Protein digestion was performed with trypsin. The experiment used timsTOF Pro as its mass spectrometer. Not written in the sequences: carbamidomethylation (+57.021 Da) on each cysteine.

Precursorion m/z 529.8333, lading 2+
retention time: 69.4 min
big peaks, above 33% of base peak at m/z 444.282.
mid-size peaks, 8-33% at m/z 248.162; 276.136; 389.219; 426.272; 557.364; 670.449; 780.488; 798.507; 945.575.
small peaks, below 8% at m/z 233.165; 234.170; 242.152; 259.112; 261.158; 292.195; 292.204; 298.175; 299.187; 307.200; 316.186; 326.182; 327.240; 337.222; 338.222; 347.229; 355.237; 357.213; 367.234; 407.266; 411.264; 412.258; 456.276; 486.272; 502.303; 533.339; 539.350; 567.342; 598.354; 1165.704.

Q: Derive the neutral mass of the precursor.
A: That works out to 1057.652 Da: (m/z − 1.00728) × 2.

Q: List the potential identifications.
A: IFQLLPVTK
Estimated probability: 99%

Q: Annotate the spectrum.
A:
y2 248.162
y3 347.229
y4 444.282
y5 557.364
y6 670.449
y7 798.507
y8 945.575
b2 261.158
b3 389.219
b4 502.303
y4-H2O 426.272
y5-H2O 539.350
b5-NH3 598.354
a2 233.165
int. QL 242.152
int. FQ 276.136
int. PVT 298.175
int. QLL 355.237

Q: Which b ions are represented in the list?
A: b2, b3 and b4.

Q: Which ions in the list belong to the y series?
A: y2, y3, y4, y5, y6, y7 and y8.

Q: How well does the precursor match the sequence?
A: -1.4 ppm, based on a calculated m/z of 529.8341.